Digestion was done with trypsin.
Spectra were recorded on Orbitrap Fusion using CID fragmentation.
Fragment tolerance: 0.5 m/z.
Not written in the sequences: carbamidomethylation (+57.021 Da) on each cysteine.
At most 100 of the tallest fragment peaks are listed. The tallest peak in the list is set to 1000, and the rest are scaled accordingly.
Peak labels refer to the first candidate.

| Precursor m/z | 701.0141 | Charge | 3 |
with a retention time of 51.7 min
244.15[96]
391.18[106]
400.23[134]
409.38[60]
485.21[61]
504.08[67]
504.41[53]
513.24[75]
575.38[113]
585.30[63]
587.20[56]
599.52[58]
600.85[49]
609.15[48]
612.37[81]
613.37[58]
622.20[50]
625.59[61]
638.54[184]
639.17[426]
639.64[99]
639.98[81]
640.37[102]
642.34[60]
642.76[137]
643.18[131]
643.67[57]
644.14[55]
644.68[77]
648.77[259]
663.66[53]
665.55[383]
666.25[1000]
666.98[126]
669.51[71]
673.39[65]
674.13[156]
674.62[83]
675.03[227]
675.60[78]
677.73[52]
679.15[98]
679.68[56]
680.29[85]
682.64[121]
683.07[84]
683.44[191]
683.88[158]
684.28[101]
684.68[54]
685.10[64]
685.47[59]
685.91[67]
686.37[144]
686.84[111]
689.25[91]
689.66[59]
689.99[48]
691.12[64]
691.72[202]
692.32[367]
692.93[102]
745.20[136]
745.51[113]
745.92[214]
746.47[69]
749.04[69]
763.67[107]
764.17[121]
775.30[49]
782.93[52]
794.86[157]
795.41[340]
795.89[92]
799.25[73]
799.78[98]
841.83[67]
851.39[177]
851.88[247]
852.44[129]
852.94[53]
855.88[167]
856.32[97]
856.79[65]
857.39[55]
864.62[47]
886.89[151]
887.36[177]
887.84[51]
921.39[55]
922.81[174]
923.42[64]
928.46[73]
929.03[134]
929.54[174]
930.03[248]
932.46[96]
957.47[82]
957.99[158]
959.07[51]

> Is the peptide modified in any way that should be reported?
Yes, it bears oxidation on M18.

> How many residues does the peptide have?
It contains 20 residues.

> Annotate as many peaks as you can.
y2 +PK (244.15) | y3 +M[Oxidation] (391.18) | y4 +L (504.41) | y5 +A (575.38) | y8 +DIE (932.46) | y11(2+) +HGA (599.52) | y13(2+) +YE (745.51) | y14(2+) +V (794.86) | y15(2+) +I (851.39) | y16(2+) +A (886.89) | y17(2+) +A (922.81) | b5 (400.23) | b6 +I (513.24) | b7 +V (612.37) | b8 +Y (775.30) | b12(2+) (585.30) | b13(2+) +D (642.76) | b15(2+) +IE (764.17) | b17(2+) +AL (855.88) | b18(2+) +M[Oxidation] (929.54) | y6-H2O (686.37)

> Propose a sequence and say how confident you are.
AGEAAIVYEHGADIEALM[Oxidation]PK
Assignment confidence: 99%

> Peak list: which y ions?
y2, y3, y4, y5, y8, y11, y13, y14, y15, y16 and y17.

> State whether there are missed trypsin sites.
Missed cleavages: none.